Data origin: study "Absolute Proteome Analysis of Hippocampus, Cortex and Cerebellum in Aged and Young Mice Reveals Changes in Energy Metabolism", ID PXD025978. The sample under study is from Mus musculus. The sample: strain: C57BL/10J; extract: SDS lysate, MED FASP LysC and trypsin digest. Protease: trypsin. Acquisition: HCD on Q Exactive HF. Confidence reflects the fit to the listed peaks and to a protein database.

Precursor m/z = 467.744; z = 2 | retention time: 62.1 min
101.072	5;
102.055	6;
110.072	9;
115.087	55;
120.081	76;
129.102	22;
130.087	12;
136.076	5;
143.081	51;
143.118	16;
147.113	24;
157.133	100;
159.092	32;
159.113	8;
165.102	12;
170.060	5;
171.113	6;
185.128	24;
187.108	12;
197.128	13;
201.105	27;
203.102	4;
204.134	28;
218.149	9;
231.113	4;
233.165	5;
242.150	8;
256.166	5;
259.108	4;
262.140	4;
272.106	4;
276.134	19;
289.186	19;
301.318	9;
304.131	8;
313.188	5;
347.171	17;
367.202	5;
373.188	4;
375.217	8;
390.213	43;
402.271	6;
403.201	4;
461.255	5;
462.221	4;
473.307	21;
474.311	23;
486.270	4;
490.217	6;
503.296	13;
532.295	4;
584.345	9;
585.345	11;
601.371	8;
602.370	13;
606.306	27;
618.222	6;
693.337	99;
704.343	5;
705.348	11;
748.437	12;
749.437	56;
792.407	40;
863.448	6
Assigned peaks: 693.337: y6; 115.087: a2; 143.081: b2; 390.213: y3; 792.407: y7; 159.092: Imm-W; 204.134: y2; 606.306: y5; 147.113: y1; 129.102: y1-H2O; 347.171: y6^2; 143.118: int AV-CO; 503.296: y4; 130.087: y1-NH3; 187.108: y2-NH3; 242.150: b3; 304.131: int SCL; 863.448: y8; 171.113: int AV; 403.201: int VSCL; 373.188: y3-NH3; 486.270: y4-NH3
Sequence: AAVSCLWGK (99%)
Modifications: none
Bonds covered: 8 of 8
Measured neutral mass: 933.473 Da
Stretches of unproven order: none